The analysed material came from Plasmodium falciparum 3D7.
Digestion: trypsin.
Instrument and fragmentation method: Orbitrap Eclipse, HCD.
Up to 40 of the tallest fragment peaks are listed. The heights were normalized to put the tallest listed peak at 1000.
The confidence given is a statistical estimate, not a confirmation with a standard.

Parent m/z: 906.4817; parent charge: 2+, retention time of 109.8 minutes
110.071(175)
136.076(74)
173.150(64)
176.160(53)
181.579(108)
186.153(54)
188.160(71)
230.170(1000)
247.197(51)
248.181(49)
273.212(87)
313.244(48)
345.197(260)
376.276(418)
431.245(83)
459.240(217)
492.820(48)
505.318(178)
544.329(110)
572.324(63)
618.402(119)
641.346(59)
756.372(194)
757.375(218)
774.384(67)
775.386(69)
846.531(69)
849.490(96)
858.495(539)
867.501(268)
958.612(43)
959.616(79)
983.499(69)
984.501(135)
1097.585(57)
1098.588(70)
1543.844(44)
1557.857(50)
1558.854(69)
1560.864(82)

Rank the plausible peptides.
{"(+229.16)-DNIS(+79.97)DINIIEK(+229.16)": "99%"}

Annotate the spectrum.
230.170 cleaved tag, 345.197 b_1, 376.276 y_1, 431.245 a_2, 459.240 b_2, 505.318 y_2, 544.329 a_3, 572.324 b_3, 618.402 y_3, 641.346 b_4-H3PO4, 756.372 b_5-H3PO4, 958.612 y_6, 983.499 b_7-H3PO4

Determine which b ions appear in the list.
b1, b2 and b3.

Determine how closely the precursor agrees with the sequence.
A theoretical m/z of 906.4814 puts the error at +0.3 ppm.

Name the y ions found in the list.
y1, y2, y3 and y6.